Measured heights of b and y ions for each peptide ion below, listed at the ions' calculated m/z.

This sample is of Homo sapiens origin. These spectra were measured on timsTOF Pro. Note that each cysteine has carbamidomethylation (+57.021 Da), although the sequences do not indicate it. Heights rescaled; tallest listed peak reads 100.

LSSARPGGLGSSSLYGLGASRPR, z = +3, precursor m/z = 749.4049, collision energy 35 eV
272.17  6 <y2>, 359.19  42 <b4>
407.24  40 <y8(2+)>, 488.77  14 <y9(2+)>
515.29  37 <b5>, 515.30  24 <y4>
545.31  29 <y10(2+)>, 579.30  5 <b13(2+)>
586.34  22 <y5>, 635.84  26 <b14(2+)>
643.36  27 <y6>, 726.39  28 <b8>
813.47  28 <y8>, 839.47  11 <b9>
866.45  12 <b19(2+)>, 866.46  100 <y18(2+)>
976.53  33 <y9>, 983.53  13 <b11>
988.02  28 <b21(2+)>, 1157.59  40 <b13>
1270.68  10 <b14>, 1490.76  23 <b16>
1660.87  5 <b18>

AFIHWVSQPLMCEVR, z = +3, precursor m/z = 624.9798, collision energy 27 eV
452.72  59 <y7(2+)>, 563.26  17 <y4>
694.30  100 <y5>, 754.40  71 <b6>
807.39  19 <y6>, 904.44  21 <y7>
969.49  16 <b8>, 1179.63  40 <b10>

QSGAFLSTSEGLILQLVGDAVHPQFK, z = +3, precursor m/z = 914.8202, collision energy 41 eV
273.12  57 <b3>, 294.18  26 <y2>
344.16  35 <b4>, 519.29  55 <y4>
549.29  63 <y10(2+)>, 604.31  48 <b6>
605.83  75 <y11(2+)>, 656.35  32 <y5>
755.42  8 <y6>, 782.95  57 <y14(2+)>
826.46  65 <y7>, 868.00  48 <y16(2+)>
941.48  51 <y8>, 976.04  25 <y18(2+)>
998.51  46 <y9>, 1065.48  22 <b11>
1070.08  21 <y20(2+)>, 1097.57  37 <y10>
1126.62  57 <y21(2+)>, 1178.57  8 <b12>
1200.15  70 <y22(2+)>, 1210.66  51 <y11>
1264.18  25 <y24(2+)>, 1291.65  25 <b13>
1338.72  100 <y12>, 1451.80  21 <y13>
1564.88  20 <y14>

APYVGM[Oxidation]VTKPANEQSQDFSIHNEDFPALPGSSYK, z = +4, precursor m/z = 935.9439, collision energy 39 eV
397.21  10 <y3>, 488.25  81 <b5>
687.84  74 <b13(2+)>, 916.93  100 <b17(2+)>
1076.50  95 <y19(2+)>, 1120.02  73 <y20(2+)>
1184.05  50 <y21(2+)>, 1305.59  44 <y23(2+)>
1495.68  34 <b27(2+)>, 1655.77  56 <y30(2+)>

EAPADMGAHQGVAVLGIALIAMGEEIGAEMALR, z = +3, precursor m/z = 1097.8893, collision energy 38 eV
288.20  58 <y2>, 359.24  65 <y3>
490.28  52 <y4>, 619.32  73 <y5>
690.36  52 <y6>, 747.38  85 <y7>
802.41  54 <y15(2+)>, 809.41  70 <b17(2+)>
837.93  56 <y16(2+)>, 860.47  58 <y8>
901.47  43 <b19(2+)>, 958.01  35 <b20(2+)>
989.51  34 <y9>, 993.53  73 <b21(2+)>
1059.05  81 <b22(2+)>, 1087.56  100 <b23(2+)>
1118.55  41 <y10>, 1175.57  80 <y11>
1273.14  61 <b26(2+)>, 1301.65  14 <b27(2+)>
1306.61  12 <y12>, 1337.17  66 <b28(2+)>
1377.65  25 <y13>, 1401.69  22 <b29(2+)>
1490.73  40 <y14>, 1504.72  11 <b16>
1559.27  45 <b32(2+)>

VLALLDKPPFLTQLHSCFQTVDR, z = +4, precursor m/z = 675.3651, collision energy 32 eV
213.16  26 <b2>, 490.26  100 <y4>
575.26  10 <y9(2+)>, 618.32  10 <y5>
695.83  11 <y11(2+)>, 746.35  35 <y12(2+)>
765.39  79 <y6>, 876.43  46 <y14(2+)>
924.96  49 <y15(2+)>, 925.42  8 <y7>
973.48  43 <y16(2+)>, 1012.45  16 <y8>
1037.53  22 <y17(2+)>, 1149.51  18 <y9>

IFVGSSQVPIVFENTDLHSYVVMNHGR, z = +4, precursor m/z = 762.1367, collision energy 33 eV
261.16  69 <b2>, 360.23  42 <b3>
369.20  20 <y3>, 417.25  43 <b4>
483.24  45 <y4>, 504.28  36 <b5>
591.31  44 <b6>, 600.29  68 <y10(2+)>
614.28  35 <y5>, 656.83  46 <y11(2+)>
713.35  8 <y6>, 714.35  39 <y12(2+)>
719.37  41 <b7>, 764.87  43 <y13(2+)>
812.42  43 <y7>, 818.44  21 <b8>
821.89  49 <y14(2+)>, 886.41  51 <y15(2+)>
915.49  19 <b9>, 959.95  41 <y16(2+)>
975.48  20 <y8>, 1009.48  100 <y17(2+)>
1028.58  20 <b10>, 1062.51  34 <y9>
1066.02  71 <y18(2+)>, 1114.55  90 <y19(2+)>
1164.08  17 <y20(2+)>, 1199.57  36 <y10>
1274.71  18 <b12>, 1312.66  23 <y11>
1528.73  18 <y13>

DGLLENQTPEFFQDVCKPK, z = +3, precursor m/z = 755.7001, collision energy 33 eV
244.17  4 <y2>, 286.14  100 <b3>
372.26  21 <y3>, 373.70  22 <y6(2+)>
399.22  48 <b4>, 528.27  20 <b5>
584.79  19 <y9(2+)>, 631.36  4 <y5>
642.31  12 <b6>, 697.84  20 <y11(2+)>
746.39  4 <y6>, 748.37  32 <y12(2+)>
812.40  21 <y13(2+)>, 869.42  45 <y14(2+)>
871.42  11 <b8>, 874.45  16 <y7>
933.94  40 <y15(2+)>, 990.48  19 <y16(2+)>
1021.51  24 <y8>, 1047.02  35 <y17(2+)>
1075.53  4 <y18(2+)>, 1168.58  23 <y9>
1244.58  11 <b11>, 1394.68  13 <y11>
1495.72  9 <y12>

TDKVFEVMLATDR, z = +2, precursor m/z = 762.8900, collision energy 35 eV
290.15  46 <y2>, 345.18  31 <b3>
391.19  35 <y3>, 444.25  100 <b4>
462.23  38 <y4>, 575.31  36 <y5>
591.31  25 <b5>, 706.36  25 <y6>
720.36  48 <b6>, 805.42  33 <y7>
934.47  31 <y8>, 950.47  7 <b8>
1081.53  34 <y9>, 1134.59  26 <b10>
1180.60  16 <y10>, 1235.63  35 <b11>

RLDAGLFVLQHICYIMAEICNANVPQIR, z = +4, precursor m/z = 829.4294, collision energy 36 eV
416.26  45 <y3>, 513.31  79 <y4>
536.27  62 <y9(2+)>, 612.38  38 <y5>
797.46  18 <y7>, 843.94  77 <b14(2+)>
1001.52  100 <b17(2+)>, 1066.05  41 <b18(2+)>
1071.54  34 <y9>, 1113.64  36 <b10>
1259.62  16 <b21(2+)>

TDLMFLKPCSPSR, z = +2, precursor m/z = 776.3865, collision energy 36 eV
330.17  64 <b3>, 461.21  37 <b4>
608.27  24 <b5>, 703.32  100 <y6>
721.36  33 <b6>, 831.41  63 <y7>
944.50  31 <y8>, 1091.57  46 <y9>
1106.54  19 <b9>

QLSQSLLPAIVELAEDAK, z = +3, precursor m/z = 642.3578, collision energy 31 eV
242.15  47 <b2>, 329.18  96 <b3>
462.22  48 <y4>, 494.27  92 <y9(2+)>
533.26  12 <y5>, 544.27  86 <b5>
578.32  54 <y11(2+)>, 646.34  66 <y6>
657.36  23 <b6>, 770.44  68 <b7>
775.38  100 <y7>, 874.45  59 <y8>
938.53  48 <b9>, 987.54  37 <y9>
1051.61  59 <b10>, 1058.57  24 <y10>
1155.63  21 <y11>

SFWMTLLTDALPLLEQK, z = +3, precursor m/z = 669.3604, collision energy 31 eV
364.22  34 <y6(2+)>, 404.21  12 <y3>
421.19  74 <b3>, 517.30  100 <y4>
630.38  32 <y5>, 727.43  38 <y6>
840.52  49 <y7>

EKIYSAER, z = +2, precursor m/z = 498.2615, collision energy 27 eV
258.14  51 <b2>, 371.23  14 <b3>
375.20  22 <y3>, 462.23  43 <y4>
621.32  30 <b5>, 625.29  100 <y5>
738.38  71 <y6>, 866.47  29 <y7>